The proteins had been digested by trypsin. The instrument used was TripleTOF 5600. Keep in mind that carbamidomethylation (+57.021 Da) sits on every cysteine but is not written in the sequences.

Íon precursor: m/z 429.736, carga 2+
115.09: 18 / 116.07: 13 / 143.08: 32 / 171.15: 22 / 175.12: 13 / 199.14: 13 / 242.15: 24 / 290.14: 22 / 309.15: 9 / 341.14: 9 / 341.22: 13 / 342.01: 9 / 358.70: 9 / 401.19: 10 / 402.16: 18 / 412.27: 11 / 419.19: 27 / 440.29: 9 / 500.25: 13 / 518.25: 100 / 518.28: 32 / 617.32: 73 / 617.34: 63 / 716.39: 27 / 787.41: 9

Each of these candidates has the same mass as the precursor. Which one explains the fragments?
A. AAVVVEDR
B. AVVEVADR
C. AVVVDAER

A fits best. Looking at matched b and y ions, we get 11 for A, 2 for B and 1 for C.

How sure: 0.99
Assigned peaks:
115.09	a2
143.08	b2
175.12	y1
242.15	b3
290.14	y2
341.22	b4
358.70	y6++
402.16	y3-NH3
419.19	y3
440.29	b5
500.25	y4-H2O
518.25	y4
617.32	y5
716.39	y6